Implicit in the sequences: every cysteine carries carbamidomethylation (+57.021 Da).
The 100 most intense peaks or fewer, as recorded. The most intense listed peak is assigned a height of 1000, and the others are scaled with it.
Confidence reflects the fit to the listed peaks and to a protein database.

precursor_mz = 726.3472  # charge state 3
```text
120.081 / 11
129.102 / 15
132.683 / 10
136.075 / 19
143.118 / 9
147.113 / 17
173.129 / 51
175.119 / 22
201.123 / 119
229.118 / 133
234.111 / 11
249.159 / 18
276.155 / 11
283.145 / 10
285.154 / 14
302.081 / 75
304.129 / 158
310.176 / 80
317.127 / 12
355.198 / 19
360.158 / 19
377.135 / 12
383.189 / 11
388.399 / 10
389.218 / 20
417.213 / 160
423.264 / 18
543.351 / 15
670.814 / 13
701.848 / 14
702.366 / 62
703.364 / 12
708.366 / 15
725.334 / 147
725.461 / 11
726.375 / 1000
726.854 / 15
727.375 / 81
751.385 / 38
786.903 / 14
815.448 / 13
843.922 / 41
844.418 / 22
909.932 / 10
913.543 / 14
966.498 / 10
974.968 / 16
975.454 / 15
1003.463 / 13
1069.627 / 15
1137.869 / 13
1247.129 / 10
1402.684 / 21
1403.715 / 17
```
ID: VEMMNAVGYTEHLPISEEK
Match confidence: firm
Molecular formula: C94H149N23O32S2; Calculated mass: 2176.0180 Da; Error: +0.8 ppm; Share of listed intensity explained: 22%; Bonds covered: 10 of 18; Taxon: Liquorilactobacillus hordei; Observed mass: 2176.020 Da
Peak identities:
147.113	y1
276.155	y2
702.366	y6
815.448	y7
1402.684	y12
701.848	y12^2
751.385	y13^2
786.903	y14^2
843.922	y15^2
974.968	y17^2
229.118	b2
360.158	b3
129.102	y1-H2O
201.123	a2
285.154	int. NAV
317.127	int. MNA
136.075	Y immonium
703.364	y6+i
844.418	y15^2+i

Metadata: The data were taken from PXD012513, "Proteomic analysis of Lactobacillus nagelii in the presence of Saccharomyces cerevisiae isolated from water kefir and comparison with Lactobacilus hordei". Sample conditions: organism: Liquorilactobacillus hordei; strain: TMW 1.1822; material: whole culture cells; treatment: none (single culture); time: 10 hour; medium: water kefir medium. Cleaved with trypsin. Instrument: Q Exactive HF (fragmentation by HCD).